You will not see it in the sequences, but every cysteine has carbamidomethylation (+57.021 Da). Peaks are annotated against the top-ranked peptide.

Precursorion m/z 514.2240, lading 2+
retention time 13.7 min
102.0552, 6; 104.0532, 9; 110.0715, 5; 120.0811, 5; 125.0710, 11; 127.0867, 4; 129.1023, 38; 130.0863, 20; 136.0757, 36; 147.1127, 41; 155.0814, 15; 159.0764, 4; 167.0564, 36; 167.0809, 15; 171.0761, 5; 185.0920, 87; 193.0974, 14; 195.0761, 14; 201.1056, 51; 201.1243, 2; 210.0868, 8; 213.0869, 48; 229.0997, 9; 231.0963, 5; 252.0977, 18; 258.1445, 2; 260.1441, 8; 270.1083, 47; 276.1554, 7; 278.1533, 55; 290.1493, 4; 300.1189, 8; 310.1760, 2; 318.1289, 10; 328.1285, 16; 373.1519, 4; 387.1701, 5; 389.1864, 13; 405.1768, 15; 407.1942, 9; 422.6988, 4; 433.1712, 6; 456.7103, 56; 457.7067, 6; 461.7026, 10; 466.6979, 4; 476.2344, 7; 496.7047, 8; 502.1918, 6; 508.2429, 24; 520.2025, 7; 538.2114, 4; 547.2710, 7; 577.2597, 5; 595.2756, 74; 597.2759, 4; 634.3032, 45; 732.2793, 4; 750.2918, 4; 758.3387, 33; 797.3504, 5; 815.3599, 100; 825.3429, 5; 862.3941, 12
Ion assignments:
147.1127	y1 +K
278.1533	y2 +M
407.1942	y3 +E
508.2429	y4 +T
595.2756	y5 +S
758.3387	y6 +Y
815.3599	y7 +G
456.7103	y8 2+ +P
213.0869	b2 +DP
270.1083	b3 +G
433.1712	b4 +Y
520.2025	b5 +S
750.2918	b7 +TE
129.1023	y1-H2O
130.0863	y1-NH3
260.1441	y2-H2O
389.1864	y3-H2O
577.2597	y5-H2O
797.3504	y7-H2O
195.0761	b2-H2O
252.0977	b3-H2O
502.1918	b5-H2O
732.2793	b7-H2O
185.0920	a2
405.1768	a4
127.0867	internal-PG-CO
155.0814	internal-PG
231.0963	internal-TE
300.1189	internal-STE-H2O
318.1289	internal-STE
102.0552	immonium E
104.0532	immonium M
136.0757	immonium Y
Candidates:
1. DPGYSTEMK (firm)
PTMs: none
Error: +0.6 ppm
Intensity explained: 72%
Protein: Mitochondrial enolase superfamily member 1 (ENOSF1, Q7L5Y1)
Residues: 411-419
Species: Homo sapiens
Order not fixed by the main ion series: none

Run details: Sample organism: Homo sapiens. Recorded for this sample: method: Q Exactive, LC-MS/MS. Proteins were subjected to digestion with trypsin. MS/MS fragmentation: HCD.